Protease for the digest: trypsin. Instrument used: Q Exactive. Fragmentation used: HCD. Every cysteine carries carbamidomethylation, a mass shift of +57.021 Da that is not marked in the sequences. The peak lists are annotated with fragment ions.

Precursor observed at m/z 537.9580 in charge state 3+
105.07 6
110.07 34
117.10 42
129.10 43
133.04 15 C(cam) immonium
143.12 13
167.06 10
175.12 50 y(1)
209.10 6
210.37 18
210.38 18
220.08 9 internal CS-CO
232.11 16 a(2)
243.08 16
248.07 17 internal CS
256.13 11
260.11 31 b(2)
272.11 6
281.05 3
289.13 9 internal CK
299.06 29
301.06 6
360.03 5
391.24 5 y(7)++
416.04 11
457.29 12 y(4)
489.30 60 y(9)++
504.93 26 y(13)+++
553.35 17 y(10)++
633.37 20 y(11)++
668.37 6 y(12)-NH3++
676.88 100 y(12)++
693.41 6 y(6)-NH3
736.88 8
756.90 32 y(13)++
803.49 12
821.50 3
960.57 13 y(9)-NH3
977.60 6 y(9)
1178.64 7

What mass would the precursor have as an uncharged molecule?
Subtract 1.00728 from the m/z and multiply the result by 3: 1610.852 Da.

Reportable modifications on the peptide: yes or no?
Negative.

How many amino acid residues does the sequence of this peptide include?
Number of residues: 14.

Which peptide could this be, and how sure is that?
VCSCKPVAPRPGKR
Conf.: 0.99